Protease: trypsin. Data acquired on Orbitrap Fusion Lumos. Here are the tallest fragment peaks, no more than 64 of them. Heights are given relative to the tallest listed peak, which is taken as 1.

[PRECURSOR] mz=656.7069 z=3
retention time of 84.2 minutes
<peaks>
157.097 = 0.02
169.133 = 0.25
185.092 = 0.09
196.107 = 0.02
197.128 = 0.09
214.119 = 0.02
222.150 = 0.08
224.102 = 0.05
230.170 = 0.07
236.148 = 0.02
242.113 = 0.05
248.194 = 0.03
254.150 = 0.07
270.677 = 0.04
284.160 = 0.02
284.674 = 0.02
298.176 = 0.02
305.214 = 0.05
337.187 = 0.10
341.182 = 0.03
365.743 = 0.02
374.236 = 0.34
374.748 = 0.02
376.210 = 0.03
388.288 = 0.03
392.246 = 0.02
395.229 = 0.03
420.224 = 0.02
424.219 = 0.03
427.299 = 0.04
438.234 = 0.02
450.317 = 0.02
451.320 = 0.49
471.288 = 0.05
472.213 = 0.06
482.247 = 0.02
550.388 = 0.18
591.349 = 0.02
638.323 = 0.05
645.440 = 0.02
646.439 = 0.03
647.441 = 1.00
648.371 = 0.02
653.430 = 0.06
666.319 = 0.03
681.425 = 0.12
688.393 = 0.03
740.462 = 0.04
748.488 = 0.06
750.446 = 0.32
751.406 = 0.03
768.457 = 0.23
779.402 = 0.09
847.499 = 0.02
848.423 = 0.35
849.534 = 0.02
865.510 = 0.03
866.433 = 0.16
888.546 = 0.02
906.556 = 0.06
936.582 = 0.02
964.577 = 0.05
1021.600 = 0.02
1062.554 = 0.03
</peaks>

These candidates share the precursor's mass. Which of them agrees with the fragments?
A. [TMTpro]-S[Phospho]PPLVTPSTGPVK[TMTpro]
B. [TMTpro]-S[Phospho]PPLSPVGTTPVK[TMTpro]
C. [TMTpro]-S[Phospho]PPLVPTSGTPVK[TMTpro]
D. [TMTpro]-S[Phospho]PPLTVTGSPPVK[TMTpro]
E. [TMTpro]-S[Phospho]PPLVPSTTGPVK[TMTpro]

Answer: B
Ion types: b and y; matched: 6 for A, 12 for B, 8 for C, 7 for D and 8 for E.

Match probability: 99%
Marked peaks: 451.32 (y1), 550.39 (y2), 647.44 (y3), 748.49 (y4), 374.75 (y4^2), 849.53 (y5), 906.56 (y6), 472.21 (b1), 666.32 (b3), 779.40 (b4), 866.43 (b5), 1062.55 (b7), 365.74 (y4-H2O^2), 888.55 (y6-H2O), 471.29 (b2-H3PO4), 681.43 (b4-H3PO4), 768.46 (b5-H3PO4), 848.42 (b5-H2O), 865.51 (b6-H3PO4), 964.58 (b7-H3PO4), 1021.60 (b8-H3PO4), 638.32 (a3), 751.41 (a4), 157.10 (int VG), 169.13 (int PV-CO), 185.09 (int SP), 197.13 (int PV), 254.15 (int PVG), 284.16 (int SPV), 298.18 (int PLS), 341.18 (int SPVG), 395.23 (int PPLS), 591.35 (int PPLSPV), 305.21 (intact tag)